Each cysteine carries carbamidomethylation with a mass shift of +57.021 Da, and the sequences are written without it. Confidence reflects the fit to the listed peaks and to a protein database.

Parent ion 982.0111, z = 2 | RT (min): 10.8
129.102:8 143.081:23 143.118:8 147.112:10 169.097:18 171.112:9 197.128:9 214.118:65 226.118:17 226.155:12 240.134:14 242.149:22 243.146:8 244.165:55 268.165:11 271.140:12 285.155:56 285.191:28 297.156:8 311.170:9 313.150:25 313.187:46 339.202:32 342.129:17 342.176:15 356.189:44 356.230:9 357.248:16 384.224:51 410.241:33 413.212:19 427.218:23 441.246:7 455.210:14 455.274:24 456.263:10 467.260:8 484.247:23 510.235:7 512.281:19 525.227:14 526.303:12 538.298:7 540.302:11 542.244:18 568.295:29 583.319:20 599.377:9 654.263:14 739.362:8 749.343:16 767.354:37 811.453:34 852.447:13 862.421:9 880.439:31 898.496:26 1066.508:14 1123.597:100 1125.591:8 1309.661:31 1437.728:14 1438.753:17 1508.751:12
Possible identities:
1. AAAVAAAGAGEPQSPDELLPK: 99%
PTMs: none
Precursor mass error: +0.9 ppm
Cleavages seen: 14 of 20
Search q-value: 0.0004
Fragment matches: 129.10 (y1-H2O); 143.08 (b2); 147.11 (y1); 214.12 (b3); 226.16 (y2-H2O); 242.15 (int(AAV)); 244.17 (y2); 271.14 (int(AAAG)); 285.19 (a4); 313.15 (int(PQS)); 313.19 (b4); 342.13 (int(PDE)); 356.23 (a5); 357.25 (y3); 384.22 (b5); 455.21 (int(PDEL)); 525.23 (int(PQSPD)); 526.30 (b7); 568.30 (int(PDELL)); 583.32 (b8); 599.38 (y5); 811.45 (y7); 1123.60 (y10); 1309.66 (y12); 1437.73 (y14); 1508.75 (y15)

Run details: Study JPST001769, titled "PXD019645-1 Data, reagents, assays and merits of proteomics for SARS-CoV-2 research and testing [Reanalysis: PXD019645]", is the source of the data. The sample was digested using trypsin. Acquisition was done on Orbitrap Fusion Lumos.